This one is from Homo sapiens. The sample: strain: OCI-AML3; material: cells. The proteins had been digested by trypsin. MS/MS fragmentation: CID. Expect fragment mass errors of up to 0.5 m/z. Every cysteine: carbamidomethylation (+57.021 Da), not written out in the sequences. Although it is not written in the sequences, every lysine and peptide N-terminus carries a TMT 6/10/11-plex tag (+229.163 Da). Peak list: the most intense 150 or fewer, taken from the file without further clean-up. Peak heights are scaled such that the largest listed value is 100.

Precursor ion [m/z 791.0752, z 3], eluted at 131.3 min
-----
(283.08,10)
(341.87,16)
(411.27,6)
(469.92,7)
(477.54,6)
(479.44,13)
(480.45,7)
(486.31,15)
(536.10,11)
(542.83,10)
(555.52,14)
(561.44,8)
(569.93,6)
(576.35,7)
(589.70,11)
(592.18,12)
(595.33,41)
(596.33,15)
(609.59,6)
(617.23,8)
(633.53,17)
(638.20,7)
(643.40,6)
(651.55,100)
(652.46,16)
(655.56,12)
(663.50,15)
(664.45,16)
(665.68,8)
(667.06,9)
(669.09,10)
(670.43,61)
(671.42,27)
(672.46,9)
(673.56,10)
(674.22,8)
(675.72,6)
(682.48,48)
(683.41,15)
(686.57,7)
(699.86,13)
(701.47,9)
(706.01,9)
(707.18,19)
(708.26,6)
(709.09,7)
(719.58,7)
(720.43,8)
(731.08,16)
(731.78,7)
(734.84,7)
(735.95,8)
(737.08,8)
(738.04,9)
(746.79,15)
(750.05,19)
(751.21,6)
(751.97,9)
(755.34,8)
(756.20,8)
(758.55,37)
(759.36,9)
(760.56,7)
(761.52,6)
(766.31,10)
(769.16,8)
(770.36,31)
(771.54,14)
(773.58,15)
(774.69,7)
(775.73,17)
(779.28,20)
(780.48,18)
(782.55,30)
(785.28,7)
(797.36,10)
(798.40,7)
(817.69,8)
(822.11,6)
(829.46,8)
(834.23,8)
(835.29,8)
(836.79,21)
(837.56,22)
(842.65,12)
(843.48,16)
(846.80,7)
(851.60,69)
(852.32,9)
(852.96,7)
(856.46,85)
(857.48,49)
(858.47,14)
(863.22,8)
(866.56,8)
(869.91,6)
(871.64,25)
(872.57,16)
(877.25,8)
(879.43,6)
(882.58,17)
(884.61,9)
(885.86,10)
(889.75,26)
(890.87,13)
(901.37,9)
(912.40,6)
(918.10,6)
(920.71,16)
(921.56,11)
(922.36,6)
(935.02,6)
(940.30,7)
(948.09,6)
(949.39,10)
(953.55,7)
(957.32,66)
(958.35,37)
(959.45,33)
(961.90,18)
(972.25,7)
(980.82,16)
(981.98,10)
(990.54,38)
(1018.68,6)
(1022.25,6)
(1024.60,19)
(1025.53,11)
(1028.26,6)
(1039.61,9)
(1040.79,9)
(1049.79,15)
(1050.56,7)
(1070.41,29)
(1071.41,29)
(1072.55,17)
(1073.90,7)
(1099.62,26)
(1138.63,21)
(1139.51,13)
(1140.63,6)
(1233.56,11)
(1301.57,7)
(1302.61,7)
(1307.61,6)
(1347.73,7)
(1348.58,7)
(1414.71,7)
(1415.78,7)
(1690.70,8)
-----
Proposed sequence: VLIDWPANYLCDSPSHVR
P(correct): 99%
Calculated monoisotopic mass: 2370.1993 Da
Explained intensity: 40%
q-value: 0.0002
Source protein: Toll-like receptor 2 (TLR2, O60603)
Protein positions: 554-571
Organism: Homo sapiens
Precursor neutral mass: 2370.204 Da
Order not fixed by the main ion series: V1-I3, P14-S15, V17-R18
Identified fragments: 341.87 = y6 2+ | 411.27 = y3 | 479.44 = y8 2+ | 555.52 = b3 | 595.33 = y5 | 596.33 = y5 isotope | 617.23 = y10 2+ | 651.55 = b9 2+ | 670.43 = b4 | 671.42 = b4 isotope | 674.22 = y11 2+ | 682.48 = y6 | 683.41 = y6 isotope | 758.55 = y13 2+ | 797.36 = y7 | 851.60 = y14 2+ | 856.46 = b5 | 857.48 = b5 isotope | 953.55 = b6 | 957.32 = y8 | 958.35 = y8 isotope | 1024.60 = b7 | 1025.53 = b7 isotope | 1049.79 = b16 2+ | 1070.41 = y9 | 1138.63 = b8 | 1139.51 = b8 isotope | 1233.56 = y10 | 1347.73 = y11 | 1348.58 = y11 isotope | 1414.71 = b10 | 1415.78 = b10 isotope